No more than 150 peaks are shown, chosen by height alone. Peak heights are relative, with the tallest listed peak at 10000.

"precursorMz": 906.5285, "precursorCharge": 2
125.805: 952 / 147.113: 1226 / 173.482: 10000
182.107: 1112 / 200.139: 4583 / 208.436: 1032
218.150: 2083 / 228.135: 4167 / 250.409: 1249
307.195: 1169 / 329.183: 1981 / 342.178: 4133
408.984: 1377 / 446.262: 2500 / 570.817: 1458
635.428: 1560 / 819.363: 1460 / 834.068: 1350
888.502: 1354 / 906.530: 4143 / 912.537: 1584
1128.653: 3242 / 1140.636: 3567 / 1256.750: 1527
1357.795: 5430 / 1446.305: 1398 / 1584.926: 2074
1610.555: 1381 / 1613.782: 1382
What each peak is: [(1357.795, "y12"), (200.139, "a2"), (228.135, "b2"), (906.530, "precursor^2"), (342.178, "b3"), (1140.636, "b10"), (1128.653, "y10"), (446.262, "y4"), (218.150, "y2"), (1584.926, "y14"), (329.183, "y3-H2O"), (1256.750, "y11"), (570.817, "b10^2"), (147.113, "y1")]
Putative peptide: NINITKDLLDLLVEAK
Assignment confidence: 0.99
Mods: none
Molecular formula: C81H142N20O26
Calculated mass: 1811.0404 Da
Error: +1.1 ppm
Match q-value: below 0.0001
From protein: ATP-dependent RNA helicase DDX3X (DDX3X, O00571)
Position in protein: 549-564
Taxon: Homo sapiens
Observed mass: 1811.042 Da
Order not shown by the fragments: N1-I2, D7-D10, V13-E14

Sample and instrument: Source organism: Homo sapiens. The study asks how the antiviral kinase PKR changes host glucose metabolism, and proposes that it phosphorylates and inhibits ribose 5-phosphate isomerase A (RPIA). In this proteomics part, split-Venus-tagged RPIA was co-expressed in PKR-suppressed HEK293 cells with either wild-type PKR or kinase-dead PKR (K296R). Complexes were captured by GFP-Trap to map phosphorylated residues. Conditions of this sample: strain: HEK293 (PKR suppressed); material: cells; time: 48 h after transfection; extract: GFP-Trap pull-down, tryptic digest. Proteins were subjected to digestion with trypsin. Instrument used: Orbitrap Fusion.